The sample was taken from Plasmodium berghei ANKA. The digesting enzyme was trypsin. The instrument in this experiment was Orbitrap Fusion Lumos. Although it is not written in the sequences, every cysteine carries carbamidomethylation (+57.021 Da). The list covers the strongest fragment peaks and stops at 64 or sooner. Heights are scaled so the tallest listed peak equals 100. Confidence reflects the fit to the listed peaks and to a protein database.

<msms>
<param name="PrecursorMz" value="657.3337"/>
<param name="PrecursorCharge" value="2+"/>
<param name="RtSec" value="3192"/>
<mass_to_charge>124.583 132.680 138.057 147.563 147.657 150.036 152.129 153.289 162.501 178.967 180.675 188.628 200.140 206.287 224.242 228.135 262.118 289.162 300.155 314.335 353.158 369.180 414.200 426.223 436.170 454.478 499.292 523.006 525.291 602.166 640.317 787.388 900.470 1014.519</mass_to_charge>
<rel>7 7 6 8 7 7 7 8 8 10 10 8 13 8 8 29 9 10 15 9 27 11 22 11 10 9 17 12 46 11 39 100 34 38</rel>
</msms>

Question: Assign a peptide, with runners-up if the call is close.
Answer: ADINIFDVHNR (0.99)

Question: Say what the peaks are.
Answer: {"internal IN-CO": 200.140, "internal IN": 228.135, "y_2+": 289.162, "b_3+": 300.155, "b_4+": 414.200, "y_3+": 426.223, "y_4+": 525.291, "y_5+": 640.317, "y_6+": 787.388, "y_7+": 900.470, "y_8+": 1014.519}

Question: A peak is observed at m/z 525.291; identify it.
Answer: What appears at m/z 525.291 is y_4+, namely the last 4 residues (VHNR), charge 1+.

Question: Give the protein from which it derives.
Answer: PHAX domain-containing protein, putative (PBANKA_0506100, A0A509AG33), residues 1050 to 1060.

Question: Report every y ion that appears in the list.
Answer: y2, y3, y4, y5, y6, y7 and y8.

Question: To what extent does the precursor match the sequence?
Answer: A theoretical m/z of 657.3335 puts the error at +0.3 ppm.